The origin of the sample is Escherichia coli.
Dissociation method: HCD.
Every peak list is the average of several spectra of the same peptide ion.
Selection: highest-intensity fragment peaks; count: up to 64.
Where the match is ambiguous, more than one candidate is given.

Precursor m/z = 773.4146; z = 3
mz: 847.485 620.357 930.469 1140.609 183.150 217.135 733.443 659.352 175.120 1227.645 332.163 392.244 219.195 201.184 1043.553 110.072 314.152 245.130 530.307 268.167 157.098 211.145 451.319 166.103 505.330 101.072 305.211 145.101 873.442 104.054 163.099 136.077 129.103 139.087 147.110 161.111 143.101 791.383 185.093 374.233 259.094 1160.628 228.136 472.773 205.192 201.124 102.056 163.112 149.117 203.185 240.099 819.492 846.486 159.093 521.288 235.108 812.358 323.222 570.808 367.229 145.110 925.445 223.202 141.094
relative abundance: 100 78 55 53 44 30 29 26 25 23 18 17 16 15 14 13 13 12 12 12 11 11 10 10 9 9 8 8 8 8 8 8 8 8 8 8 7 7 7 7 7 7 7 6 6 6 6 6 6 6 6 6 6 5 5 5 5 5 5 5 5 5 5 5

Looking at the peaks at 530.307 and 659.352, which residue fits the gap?
A residue mass of 129.043, that of glutamate (E), matches the observed gap of 129.045.

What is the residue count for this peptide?
18 amino acid residues.

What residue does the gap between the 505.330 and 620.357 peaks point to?
Gap: 115.027 | Match: aspartate (D) | Residue mass: 115.027

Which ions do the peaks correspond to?
ion	m/z
y1	175.120
y4	530.307
y5	659.352
y7	873.442
y8	930.469
y9	1043.553
y10	1140.609
y10^2	570.808
y11	1227.645
b1	392.244
b2	505.330
b3	620.357
b4	733.443
b5	847.485
b8-H2O	1160.628
a5	819.492
int(GV-CO)	129.103
int(GV)	157.098
int(PI-CO)	183.150
int(SP)	185.093
int(PI)	211.145
int(PF-CO)	217.135
int(IN)	228.136
int(FS)	235.108
int(PF)	245.130
int(PIG)	268.167
int(PFS-H2O)	314.152
int(PFS)	332.163
int(PIGV)	367.229
imm(Q)	101.072
imm(E)	102.056
cleaved tag	305.211

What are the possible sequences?
[iTRAQ8plex]-SLDINPFSPIGVDEQQVR
Confidence in the match: 99%

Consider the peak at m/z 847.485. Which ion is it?
The signal at m/z 847.485 is annotated b5: the first 5 residues (SLDIN), charge 1+.